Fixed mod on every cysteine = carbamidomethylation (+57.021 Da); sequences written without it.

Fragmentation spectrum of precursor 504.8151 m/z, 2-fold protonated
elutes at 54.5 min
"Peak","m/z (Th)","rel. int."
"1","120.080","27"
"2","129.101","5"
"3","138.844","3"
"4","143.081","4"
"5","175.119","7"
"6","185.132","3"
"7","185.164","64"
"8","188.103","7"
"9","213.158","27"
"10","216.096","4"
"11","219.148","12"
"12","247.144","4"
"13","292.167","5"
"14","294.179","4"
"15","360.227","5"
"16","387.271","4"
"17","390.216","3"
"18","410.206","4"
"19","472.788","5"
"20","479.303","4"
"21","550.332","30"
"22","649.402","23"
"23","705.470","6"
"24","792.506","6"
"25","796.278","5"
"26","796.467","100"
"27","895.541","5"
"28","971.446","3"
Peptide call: LVFVYLVR (99%)
Modifications: none
Theoretical neutral mass: 1007.6168 Da
Share of listed intensity explained: 83%
Bond coverage: 6 of 7
Protein match: AP-3 complex subunit beta (apb-3, O45718)
Location: 81-88
Residues whose order the peaks leave open: L6-V7
Identified fragments: y1 (175.119); y3 (387.271); y4 (550.332); y5 (649.402); y6 (796.467); y7 (895.541); b2 (213.158); b3 (360.227); a2 (185.164); internal-VF-CO (219.148); internal-VF (247.144); internal-FVY (410.206); F immonium (120.080)

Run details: The sample was sourced from Caenorhabditis elegans. Experimental condition: material: embryos; treatment: heat stress (26 °C); extract: GFP-Trap immunoprecipitation. Digestion enzyme: trypsin. MS2 spectra: HCD, acquired on Orbitrap Exploris 480.